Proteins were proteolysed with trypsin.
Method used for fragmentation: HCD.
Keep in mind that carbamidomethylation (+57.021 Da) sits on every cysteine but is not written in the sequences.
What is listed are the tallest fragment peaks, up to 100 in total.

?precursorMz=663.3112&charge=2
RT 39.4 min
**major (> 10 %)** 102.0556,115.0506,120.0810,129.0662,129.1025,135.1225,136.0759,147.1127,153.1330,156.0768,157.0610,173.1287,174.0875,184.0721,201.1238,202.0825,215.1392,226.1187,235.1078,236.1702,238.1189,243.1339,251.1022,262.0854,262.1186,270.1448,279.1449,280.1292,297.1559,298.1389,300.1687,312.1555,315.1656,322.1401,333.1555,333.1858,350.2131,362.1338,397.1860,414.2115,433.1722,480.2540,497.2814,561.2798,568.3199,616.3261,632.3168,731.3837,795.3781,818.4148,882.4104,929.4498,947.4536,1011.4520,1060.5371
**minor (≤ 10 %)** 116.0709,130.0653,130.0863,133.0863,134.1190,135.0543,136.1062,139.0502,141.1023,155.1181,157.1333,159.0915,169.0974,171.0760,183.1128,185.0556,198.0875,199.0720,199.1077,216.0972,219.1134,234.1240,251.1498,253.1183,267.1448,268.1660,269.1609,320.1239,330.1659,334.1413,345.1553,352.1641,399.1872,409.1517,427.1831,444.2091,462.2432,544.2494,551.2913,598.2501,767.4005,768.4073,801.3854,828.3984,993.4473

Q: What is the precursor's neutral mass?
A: Mass (neutral) 1324.608 Da, computed as (m/z − 1.00728) × 2.

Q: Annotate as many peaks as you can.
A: y1 (153.1330); y2 (300.1687); y3 (414.2115); y4 (561.2798); y5 (632.3168); y6 (795.3781); y7 (882.4104); y8 (1011.4520); b2 (202.0825); b3 (315.1656); b4 (444.2091); y1-H2O (135.1225); y1-NH3 (136.1062); y2-CH4SO (236.1702); y3-CH4SO (350.2131); y3-NH3 (397.1860); y4-CH4SO (497.2814); y4-NH3 (544.2494); y5-CH4SO (568.3199); y6-CH4SO (731.3837); y7-CH4SO (818.4148); y8-CH4SO (947.4536); y8-H2O (993.4473); y9-CH4SO (1060.5371); b2-H2O (184.0721); b2-NH3 (185.0556); b3-H2O (297.1559); b3-NH3 (298.1389); b4-NH3 (427.1831); a2 (174.0875); internal SL-CO (173.1287); internal SL-H2O (183.1128); internal SL (201.1238); internal LE-CO (215.1392); internal AF (219.1134); internal FN-CO (234.1240); internal YA (235.1078); internal LE (243.1339); internal SY (251.1022); internal NM(ox) (262.0854); internal FN (262.1186); internal SLE-H2O (312.1555); internal SYA (322.1401); internal SLE (330.1659); internal AFN (333.1555); internal FNM(ox) (409.1517); immonium E (102.0556); immonium F (120.0810); immonium Y (136.0759)

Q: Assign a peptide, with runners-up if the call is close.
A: NSLESYAFNM(ox)K(+6) 99%

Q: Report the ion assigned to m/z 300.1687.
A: Identity of m/z 300.1687: y2 - the last 2 residues (MK), charge 1+.

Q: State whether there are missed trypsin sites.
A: No, none.

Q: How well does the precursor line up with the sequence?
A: Against the calculated m/z of 663.3105, the error is +1.0 ppm.

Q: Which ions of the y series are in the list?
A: y1, y2, y3, y4, y5, y6, y7 and y8.